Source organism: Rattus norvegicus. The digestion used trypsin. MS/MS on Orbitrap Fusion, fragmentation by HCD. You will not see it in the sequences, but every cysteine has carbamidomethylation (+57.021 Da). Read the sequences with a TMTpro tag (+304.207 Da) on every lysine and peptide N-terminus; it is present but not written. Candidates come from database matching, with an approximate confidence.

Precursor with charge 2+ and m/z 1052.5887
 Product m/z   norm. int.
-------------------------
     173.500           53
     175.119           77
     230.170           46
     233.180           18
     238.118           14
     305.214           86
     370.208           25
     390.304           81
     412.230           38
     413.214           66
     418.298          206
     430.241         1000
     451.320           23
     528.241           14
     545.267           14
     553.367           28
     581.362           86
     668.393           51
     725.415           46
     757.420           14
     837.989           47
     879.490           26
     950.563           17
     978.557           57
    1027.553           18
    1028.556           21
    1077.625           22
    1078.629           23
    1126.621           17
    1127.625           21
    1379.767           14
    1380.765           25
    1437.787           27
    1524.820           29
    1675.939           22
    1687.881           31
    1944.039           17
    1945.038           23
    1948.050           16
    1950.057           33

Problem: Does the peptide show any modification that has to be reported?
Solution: No reportable modification.

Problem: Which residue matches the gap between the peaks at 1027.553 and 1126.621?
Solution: The step is 99.068; valine (V) has residue mass 99.068 and matches it.

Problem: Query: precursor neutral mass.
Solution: 2103.163 Da, calculated as (m/z − 1.00728) × 2.

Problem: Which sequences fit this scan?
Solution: LYSGPGVVGNVLVDPSAR (almost certain, 99%)

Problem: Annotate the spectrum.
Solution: 175.119 y1, 430.241 y4, 545.267 y5, 757.420 y7, 1027.553 y10, 1126.621 y11, 1379.767 y14, 418.298 b1, 581.362 b2, 668.393 b3, 725.415 b4, 879.490 b6, 978.557 b7, 1077.625 b8, 412.230 y4-H2O, 413.214 y4-NH3, 528.241 y5-NH3, 390.304 a1, 553.367 a2, 950.563 a7, 370.208 internal VVGN, 305.214 intact tag, 1028.556 y10 13C, 1078.629 b8 13C, 1127.625 y11 13C

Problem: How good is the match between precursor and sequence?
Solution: The calculated m/z comes out at 1052.5897, for an error of -1.0 ppm.

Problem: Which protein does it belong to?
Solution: Mannose-1-phosphate guanylyltransferase catalytic subunit beta (Gmppb, A6I329), residues 244 to 261.

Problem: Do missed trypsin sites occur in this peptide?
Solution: Count: 0.